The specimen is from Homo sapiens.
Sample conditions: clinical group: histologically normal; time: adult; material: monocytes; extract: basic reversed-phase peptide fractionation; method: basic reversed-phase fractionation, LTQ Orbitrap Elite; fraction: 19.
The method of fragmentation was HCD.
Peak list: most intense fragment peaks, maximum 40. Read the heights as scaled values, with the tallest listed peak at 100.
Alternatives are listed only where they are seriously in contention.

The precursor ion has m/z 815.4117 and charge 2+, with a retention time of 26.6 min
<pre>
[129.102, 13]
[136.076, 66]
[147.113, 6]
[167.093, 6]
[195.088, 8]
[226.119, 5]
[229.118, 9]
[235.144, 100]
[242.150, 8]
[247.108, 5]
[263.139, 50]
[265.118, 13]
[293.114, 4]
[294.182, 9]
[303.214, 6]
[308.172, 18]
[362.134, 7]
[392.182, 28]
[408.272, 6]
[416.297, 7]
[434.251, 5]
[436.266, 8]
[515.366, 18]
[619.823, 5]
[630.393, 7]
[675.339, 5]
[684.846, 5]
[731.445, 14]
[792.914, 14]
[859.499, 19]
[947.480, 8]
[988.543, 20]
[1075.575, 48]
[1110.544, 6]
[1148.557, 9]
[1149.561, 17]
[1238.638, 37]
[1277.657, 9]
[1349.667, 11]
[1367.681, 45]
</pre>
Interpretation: YVEYSEQTDVLRK
Confidence: 99%
Modified residues: none
Formula: C72H112N18O25
Calculated mass: 1628.8046 Da
Mass error: +2.6 ppm
Bond coverage: 11 of 12
Source protein: Phospholipase B-like 1 (PLBD1, Q6P4A8)
Residues: 383-395
Taxon: Homo sapiens
Observed mass: 1628.809 Da
Residues the ladder does not order: Y1-V2
Peak identities:
| m/z | ion |
|---|---|
| 147.113 | y1 |
| 303.214 | y2 |
| 416.297 | y3 |
| 515.366 | y4 |
| 630.393 | y5 |
| 731.445 | y6 |
| 859.499 | y7 |
| 988.543 | y8 |
| 1075.575 | y9 |
| 1238.638 | y10 |
| 619.823 | y10++ |
| 1367.681 | y11 |
| 263.139 | b2 |
| 392.182 | b3 |
| 129.102 | y1-H2O |
| 1349.667 | y11-H2O |
| 675.339 | y11-H2O++ |
| 235.144 | a2 |
| 229.118 | internal VE |
| 265.118 | internal EY-CO |
| 293.114 | internal EY |
| 136.076 | imm(Y) |